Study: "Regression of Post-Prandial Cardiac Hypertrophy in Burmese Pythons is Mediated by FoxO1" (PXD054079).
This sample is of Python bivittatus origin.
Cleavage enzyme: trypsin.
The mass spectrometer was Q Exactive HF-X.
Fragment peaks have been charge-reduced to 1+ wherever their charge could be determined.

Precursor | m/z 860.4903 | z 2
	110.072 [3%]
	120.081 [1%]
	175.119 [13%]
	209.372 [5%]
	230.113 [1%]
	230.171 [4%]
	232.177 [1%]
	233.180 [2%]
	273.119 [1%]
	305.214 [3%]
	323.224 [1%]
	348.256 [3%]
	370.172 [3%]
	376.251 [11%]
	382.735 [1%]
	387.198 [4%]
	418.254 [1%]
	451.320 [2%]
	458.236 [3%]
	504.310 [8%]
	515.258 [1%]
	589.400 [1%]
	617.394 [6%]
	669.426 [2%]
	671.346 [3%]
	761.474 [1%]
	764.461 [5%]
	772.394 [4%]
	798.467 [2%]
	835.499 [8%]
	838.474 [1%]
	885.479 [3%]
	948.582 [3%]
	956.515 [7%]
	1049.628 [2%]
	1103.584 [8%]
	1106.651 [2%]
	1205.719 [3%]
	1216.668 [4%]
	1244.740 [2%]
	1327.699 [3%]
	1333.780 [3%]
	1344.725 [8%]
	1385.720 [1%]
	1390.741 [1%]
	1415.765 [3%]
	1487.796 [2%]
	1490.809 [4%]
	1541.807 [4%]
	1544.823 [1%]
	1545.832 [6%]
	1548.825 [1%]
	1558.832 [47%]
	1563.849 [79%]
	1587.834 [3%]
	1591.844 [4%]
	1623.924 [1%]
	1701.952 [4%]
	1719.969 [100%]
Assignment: (+304.21)-AQLFALTGVQPDR
Confidence: high, 99%
Alternatives: -
Elemental formula: C71[13C]7H127N19[15N]2O22
Theoretical neutral mass: 1718.9640 Da
Precursor mass error: +1.2 ppm
Explained intensity: 53%
Backbone bonds with an ion: 11 of 12
Protein match: Ubiquitin carboxyl-terminal hydrolase (USP14, A0A9F2R4C3)
Residues: 31-43
Measured neutral mass: 1718.966 Da
Order taken from the database: P11-D12
Ion assignments:
	110.072 [3%] <unknown>
	120.081 [1%] <imm. F>
	175.119 [13%] <y1>
	209.372 [5%] <unknown>
	230.113 [1%] <unknown>
	230.171 [4%] <unknown>
	232.177 [1%] <unknown>
	233.180 [2%] <unknown>
	273.119 [1%] <y2-NH3>
	305.214 [3%] <intact tag>
	323.224 [1%] <unknown>
	348.256 [3%] <a1>
	370.172 [3%] <y3-NH3>
	376.251 [11%] <b1>
	382.735 [1%] <unknown>
	387.198 [4%] <y3>
	418.254 [1%] <unknown>
	451.320 [2%] <unknown>
	458.236 [3%] <unknown>
	504.310 [8%] <b2>
	515.258 [1%] <y4>
	589.400 [1%] <a3>
	617.394 [6%] <b3>
	669.426 [2%] <unknown>
	671.346 [3%] <y6>
	761.474 [1%] <unknown>
	764.461 [5%] <b4>
	772.394 [4%] <y7>
	798.467 [2%] <unknown>
	835.499 [8%] <b5>
	838.474 [1%] <unknown>
	885.479 [3%] <y8>
	948.582 [3%] <b6>
	956.515 [7%] <y9>
	1049.628 [2%] <b7>
	1103.584 [8%] <y10>
	1106.651 [2%] <b8>
	1205.719 [3%] <b9>
	1216.668 [4%] <y11>
	1244.740 [2%] <unknown>
	1327.699 [3%] <y12-NH3>
	1333.780 [3%] <b10>
	1344.725 [8%] <y12>
	1385.720 [1%] <unknown>
	1390.741 [1%] <unknown>
	1415.765 [3%] <unknown>
	1487.796 [2%] <unknown>
	1490.809 [4%] <unknown>
	1541.807 [4%] <unknown>
	1544.823 [1%] <unknown>
	1545.832 [6%] <unknown>
	1548.825 [1%] <unknown>
	1558.832 [47%] <unknown>
	1563.849 [79%] <unknown>
	1587.834 [3%] <unknown>
	1591.844 [4%] <unknown>
	1623.924 [1%] <unknown>
	1701.952 [4%] <unknown>
	1719.969 [100%] <parent>